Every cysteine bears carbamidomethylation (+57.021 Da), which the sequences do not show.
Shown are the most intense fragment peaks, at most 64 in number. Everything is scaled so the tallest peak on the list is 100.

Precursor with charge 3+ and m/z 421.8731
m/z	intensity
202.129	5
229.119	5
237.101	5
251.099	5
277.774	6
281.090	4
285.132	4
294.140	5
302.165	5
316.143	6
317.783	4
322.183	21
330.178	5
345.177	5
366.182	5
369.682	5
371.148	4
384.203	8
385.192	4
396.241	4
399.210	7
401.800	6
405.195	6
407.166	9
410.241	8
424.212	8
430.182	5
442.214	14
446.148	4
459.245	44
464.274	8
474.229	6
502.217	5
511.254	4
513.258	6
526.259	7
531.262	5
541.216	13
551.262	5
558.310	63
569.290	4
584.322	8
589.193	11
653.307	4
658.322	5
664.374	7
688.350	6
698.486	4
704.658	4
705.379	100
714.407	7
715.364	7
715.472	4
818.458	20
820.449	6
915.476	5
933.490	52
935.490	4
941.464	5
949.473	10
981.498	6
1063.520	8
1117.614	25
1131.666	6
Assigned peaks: 322.183 -> y2+ +FR | 459.245 -> y3+ +H | 558.310 -> y4+ +V | 705.379 -> y5+ +F | 818.458 -> y6+ +L | 933.490 -> y7+ +D | 446.148 -> b5+ | 442.214 -> y3-NH3+ | 688.350 -> y5-NH3+ | 915.476 -> y7-H2O+ | 541.216 -> b6-H2O+ | 285.132 -> internal-HF | 384.203 -> internal-FVH
Putative IDs:
  EGGSDLFVHFR | almost certain, 99%
Molecular formula: C57H82N16O17
Matched intensity: 53%
Bond coverage: 6 of 10
Neutral mass: 1262.597 Da
Residues the ladder does not order: E1-S4, F10-R11

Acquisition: Digestion: trypsin. Instrument used: timsTOF Pro.